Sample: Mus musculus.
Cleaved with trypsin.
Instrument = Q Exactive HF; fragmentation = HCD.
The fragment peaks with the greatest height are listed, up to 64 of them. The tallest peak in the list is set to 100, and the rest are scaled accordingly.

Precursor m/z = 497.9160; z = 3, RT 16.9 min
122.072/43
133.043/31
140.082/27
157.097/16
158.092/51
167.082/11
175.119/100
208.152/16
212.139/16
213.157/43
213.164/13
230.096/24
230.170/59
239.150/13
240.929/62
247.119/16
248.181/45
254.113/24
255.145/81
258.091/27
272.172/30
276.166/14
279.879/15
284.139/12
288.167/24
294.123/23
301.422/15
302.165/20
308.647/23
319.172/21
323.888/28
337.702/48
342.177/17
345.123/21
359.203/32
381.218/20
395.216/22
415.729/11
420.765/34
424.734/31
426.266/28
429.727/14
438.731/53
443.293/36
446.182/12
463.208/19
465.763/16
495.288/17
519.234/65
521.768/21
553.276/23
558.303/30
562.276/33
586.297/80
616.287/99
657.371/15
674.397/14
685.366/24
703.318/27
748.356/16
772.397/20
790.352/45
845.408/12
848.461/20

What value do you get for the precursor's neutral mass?
1490.726 Da, found by subtracting 1.00728 from the m/z and multiplying the difference by 3.

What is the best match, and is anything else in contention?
{"[+229.1629]-RGC[+57.0215]VSSPC[+57.0215]SPR": "99%"}

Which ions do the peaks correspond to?
  175.119 y_1
  616.287 y_5
  255.145 y_2-NH3
  586.297 b_3-NH3
  519.234 y_4
  230.170 tag ion
  438.731 b_6++
  158.092 y_1-NH3
  790.352 y_7
  443.293 b_2
  359.203 y_3
  133.043 imm. C(cam)
  272.172 y_2
  426.266 b_2-NH3
  703.318 y_6
  258.091 internal PC[+57.0215]
  230.096 internal PC[+57.0215]-CO
  685.366 b_4-NH3
  308.647 y_5++
  395.216 b_5++
  345.123 internal SPC[+57.0215]
  302.165 b_3++
  772.397 b_5-NH3
  342.177 y_3-NH3
  429.727 b_6-H2O++

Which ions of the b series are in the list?
b2, b3, b5 and b6.

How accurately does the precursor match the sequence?
Using the theoretical m/z of 497.9168, one obtains an error of -1.6 ppm.

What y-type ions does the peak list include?
y1, y2, y3, y4, y5, y6 and y7.